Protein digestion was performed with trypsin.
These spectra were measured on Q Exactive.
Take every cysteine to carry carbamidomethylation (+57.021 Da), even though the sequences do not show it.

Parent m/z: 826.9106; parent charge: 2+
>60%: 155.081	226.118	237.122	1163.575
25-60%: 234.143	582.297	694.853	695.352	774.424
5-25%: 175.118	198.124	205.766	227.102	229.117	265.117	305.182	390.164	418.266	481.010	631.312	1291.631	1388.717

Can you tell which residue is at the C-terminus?
K, that is, lysine.

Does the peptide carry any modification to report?
No modifications to list.

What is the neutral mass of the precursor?
The neutral mass is 1651.807 Da, from (m/z − 1.00728) × 2.

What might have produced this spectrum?
TYPGAPEYLQDLASK, firm

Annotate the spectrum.
234.143 = y2+ | 305.182 = y3+ | 418.266 = y4+ | 774.424 = y7+ | 1163.575 = y10+ | 582.297 = y10++ | 1291.631 = y12+ | 1388.717 = y13+ | 694.853 = y13++ | 265.117 = b2+ | 237.122 = a2+ | 155.081 = int. PG | 226.118 = int. PGA | 227.102 = int. PE | 229.117 = int. DL | 390.164 = int. PEY | 695.352 = y13++ M+1

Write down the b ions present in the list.
b2.

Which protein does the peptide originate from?
L-cysteine transporter of ABC system FliY (PA0314, Q9I6H7), residues 162 to 176.